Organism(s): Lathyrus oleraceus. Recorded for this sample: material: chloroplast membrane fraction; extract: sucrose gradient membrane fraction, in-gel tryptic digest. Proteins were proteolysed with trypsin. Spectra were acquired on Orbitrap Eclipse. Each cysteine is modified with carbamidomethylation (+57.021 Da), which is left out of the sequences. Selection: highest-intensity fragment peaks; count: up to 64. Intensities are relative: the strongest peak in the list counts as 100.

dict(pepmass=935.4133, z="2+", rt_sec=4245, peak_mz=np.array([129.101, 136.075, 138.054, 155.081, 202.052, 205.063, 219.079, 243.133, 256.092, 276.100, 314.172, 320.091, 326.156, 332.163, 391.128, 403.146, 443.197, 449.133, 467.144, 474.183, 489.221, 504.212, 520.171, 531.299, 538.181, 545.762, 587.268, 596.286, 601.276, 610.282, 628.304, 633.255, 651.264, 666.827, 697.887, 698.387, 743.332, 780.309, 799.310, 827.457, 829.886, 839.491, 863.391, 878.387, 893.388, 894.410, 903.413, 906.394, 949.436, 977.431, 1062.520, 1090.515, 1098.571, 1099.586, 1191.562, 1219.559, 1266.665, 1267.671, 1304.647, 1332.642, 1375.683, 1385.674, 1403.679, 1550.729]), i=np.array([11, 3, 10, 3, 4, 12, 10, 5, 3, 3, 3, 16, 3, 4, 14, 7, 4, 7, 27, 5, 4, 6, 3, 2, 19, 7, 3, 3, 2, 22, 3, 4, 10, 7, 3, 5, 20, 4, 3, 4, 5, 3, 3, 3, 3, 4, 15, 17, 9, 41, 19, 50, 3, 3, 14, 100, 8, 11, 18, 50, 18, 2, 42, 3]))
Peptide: GAVERDDYALELAM[+15.9949]GDE
Probability: 99%
PTMs: oxidation on M14
Calculated monoisotopic mass: 1868.8098 Da
Precursor error: +1.2 ppm
Share of listed intensity explained: 85%
Source protein: Ferredoxin (KIW84_042422, A0A9D4XCQ0)
Protein positions: 178-194
Protein's organism: Pisum sativum
Neutral mass: 1868.812 Da
Fragment assignments:
467.14 y4
538.18 y5 +A
651.26 y6 +L
780.31 y7 +E
893.39 y8 +L
628.30 b6
743.33 b7 +D
906.39 b8 +Y
977.43 b9 +A
489.22 b9^2+
1090.52 b10 +L
545.76 b10^2+
1219.56 b11 +E
610.28 b11^2+
1332.64 b12 +L
666.83 b12^2+
1403.68 b13 +A
403.15 y4-CH4SO
449.13 y4-H2O
474.18 y5-CH4SO
520.17 y5-H2O
587.27 y6-CH4SO
633.26 y6-H2O
601.28 b11-H2O^2+
1385.67 b13-H2O
949.44 a9
1062.52 a10
1191.56 a11
1304.65 a12
1375.68 a13
903.41 precursor-CH4SO^2+
205.06 int. M[+15.9949]G
219.08 int. AM[+15.9949]
243.13 int. LE
276.10 int. AM[+15.9949]G
314.17 int. ALE
320.09 int. M[+15.9949]GD
332.16 int. LAM[+15.9949]
391.13 int. AM[+15.9949]GD
136.08 Y immonium